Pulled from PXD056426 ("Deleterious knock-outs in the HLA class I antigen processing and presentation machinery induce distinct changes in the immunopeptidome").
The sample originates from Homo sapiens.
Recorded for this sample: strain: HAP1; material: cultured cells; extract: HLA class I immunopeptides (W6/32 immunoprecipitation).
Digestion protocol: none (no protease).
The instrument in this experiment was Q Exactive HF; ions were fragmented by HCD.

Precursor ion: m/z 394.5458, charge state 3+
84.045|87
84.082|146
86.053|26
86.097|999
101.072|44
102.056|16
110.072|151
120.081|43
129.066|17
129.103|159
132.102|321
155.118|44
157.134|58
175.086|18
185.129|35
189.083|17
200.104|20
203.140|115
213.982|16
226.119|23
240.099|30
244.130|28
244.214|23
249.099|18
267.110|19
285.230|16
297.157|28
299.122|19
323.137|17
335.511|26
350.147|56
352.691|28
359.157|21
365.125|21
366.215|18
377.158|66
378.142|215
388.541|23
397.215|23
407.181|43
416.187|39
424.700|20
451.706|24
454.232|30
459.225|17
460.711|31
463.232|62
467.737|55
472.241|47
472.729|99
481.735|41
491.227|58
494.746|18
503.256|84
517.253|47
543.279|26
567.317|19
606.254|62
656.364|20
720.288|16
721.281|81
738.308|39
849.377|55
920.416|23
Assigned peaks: 84.045 -> immonium E-H2O; 84.082 -> immonium K-NH3; 86.097 -> immonium L/I; 101.072 -> a1; 102.056 -> immonium E; 110.072 -> immonium H; 132.102 -> y1; 185.129 -> y2-H2O; 189.083 -> b3-H2O 2+; 203.140 -> y2; 240.099 -> b2-H2O; 244.130 -> internal DK; 249.099 -> internal EH-H2O; 267.110 -> internal EH; 359.157 -> internal DDK; 377.158 -> b3-H2O; 378.142 -> b3-NH3; 388.541 -> p-H2O 3+; 424.700 -> b7-H2O 2+; 472.241 -> internal IDDK; 481.735 -> b8-NH3 2+; 491.227 -> b4-NH3; 517.253 -> b9-NH3 2+; 606.254 -> b5-NH3; 656.364 -> y6-H2O; 720.288 -> b6-H2O; 721.281 -> b6-NH3; 738.308 -> b6; 849.377 -> b7-NH3
Shortlist: {"QEHIDDKIAL": "probable"}
Mods: none
Elemental formula: C51H84N14O18
Bond coverage: 3 of 9
Protein's organism: Homo sapiens
Neutral mass: 1180.616 Da